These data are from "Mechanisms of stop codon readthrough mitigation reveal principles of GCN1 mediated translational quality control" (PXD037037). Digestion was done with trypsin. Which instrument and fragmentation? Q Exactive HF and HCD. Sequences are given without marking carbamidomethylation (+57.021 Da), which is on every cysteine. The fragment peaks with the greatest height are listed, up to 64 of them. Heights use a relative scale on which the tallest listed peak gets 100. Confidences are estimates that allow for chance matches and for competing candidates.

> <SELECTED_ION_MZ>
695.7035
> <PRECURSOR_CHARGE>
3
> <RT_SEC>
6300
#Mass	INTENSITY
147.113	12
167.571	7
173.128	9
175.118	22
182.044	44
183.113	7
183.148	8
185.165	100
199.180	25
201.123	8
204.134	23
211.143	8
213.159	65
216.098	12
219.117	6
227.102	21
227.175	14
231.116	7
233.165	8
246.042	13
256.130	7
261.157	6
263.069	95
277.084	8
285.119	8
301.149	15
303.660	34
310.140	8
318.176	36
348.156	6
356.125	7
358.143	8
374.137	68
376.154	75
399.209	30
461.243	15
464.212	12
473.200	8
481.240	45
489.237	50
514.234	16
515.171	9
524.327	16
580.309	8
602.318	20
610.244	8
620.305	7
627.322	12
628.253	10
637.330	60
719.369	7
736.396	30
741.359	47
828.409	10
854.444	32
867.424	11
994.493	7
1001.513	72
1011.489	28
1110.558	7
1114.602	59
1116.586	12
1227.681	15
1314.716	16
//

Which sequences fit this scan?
{"VLIDDSQSIIFINLDSHR": 0.99}

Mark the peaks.
175.118  y1
185.165  a2
213.159  b2
399.209  y3
514.234  y4
627.322  y5
741.359  y6
854.444  y7
1001.513  y8
1114.602  y9
1227.681  y10
1314.716  y11

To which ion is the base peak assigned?
m/z 185.165 is assigned as a2, that is, the first 2 residues (VL), charge 1+, minus CO.

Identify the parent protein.
Magnesium transporter MRS2 homolog, mitochondrial (MRS2, Q9HD23, Homo sapiens), residues 315 to 332.